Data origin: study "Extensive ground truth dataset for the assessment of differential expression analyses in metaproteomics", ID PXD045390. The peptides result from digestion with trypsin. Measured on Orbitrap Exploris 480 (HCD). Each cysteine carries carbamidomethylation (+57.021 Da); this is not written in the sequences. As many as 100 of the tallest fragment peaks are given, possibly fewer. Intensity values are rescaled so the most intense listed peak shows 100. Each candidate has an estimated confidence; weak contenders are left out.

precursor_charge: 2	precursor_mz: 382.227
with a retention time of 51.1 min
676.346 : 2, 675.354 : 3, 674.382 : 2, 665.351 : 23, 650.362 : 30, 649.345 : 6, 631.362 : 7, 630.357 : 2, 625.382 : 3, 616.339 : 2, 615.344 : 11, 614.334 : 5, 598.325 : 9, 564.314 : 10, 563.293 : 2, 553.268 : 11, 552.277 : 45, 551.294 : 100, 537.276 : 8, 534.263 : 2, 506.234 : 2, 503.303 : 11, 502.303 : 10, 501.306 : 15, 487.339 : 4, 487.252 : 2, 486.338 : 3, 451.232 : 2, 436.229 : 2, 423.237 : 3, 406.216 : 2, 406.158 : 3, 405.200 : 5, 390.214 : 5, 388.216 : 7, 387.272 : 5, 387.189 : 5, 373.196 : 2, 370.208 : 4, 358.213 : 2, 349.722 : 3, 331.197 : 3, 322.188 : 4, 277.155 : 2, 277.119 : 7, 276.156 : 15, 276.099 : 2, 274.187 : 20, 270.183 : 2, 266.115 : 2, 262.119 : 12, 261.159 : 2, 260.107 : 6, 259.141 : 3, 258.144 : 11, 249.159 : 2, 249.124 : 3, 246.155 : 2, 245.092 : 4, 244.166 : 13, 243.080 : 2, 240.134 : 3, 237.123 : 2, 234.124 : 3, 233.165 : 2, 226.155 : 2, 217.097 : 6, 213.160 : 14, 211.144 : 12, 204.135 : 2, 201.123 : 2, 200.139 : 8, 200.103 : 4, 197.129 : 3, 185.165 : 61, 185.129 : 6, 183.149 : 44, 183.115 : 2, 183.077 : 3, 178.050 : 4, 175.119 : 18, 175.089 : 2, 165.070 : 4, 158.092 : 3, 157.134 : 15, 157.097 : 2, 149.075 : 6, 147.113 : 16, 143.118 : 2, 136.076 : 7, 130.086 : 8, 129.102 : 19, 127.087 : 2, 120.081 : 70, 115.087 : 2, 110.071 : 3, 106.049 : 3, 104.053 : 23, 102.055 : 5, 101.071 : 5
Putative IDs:
- IVGAFTR (confidence 80%)
Marked peaks: {"551.294": "y5", "120.081": "imm F", "185.165": "a2", "650.362": "y6", "175.119": "y1", "213.160": "b2", "423.237": "y3", "259.141": "y2-NH3", "158.092": "y1-NH3", "270.183": "b3", "534.263": "y5-NH3"}
Probable second peptide in the scan: FNIGSPK, charge 2, m/z 381.71; its peaks: y1 147.113, y2 244.166, b2 262.119, y3 331.197, y4 388.216, y5 501.306, y6 615.344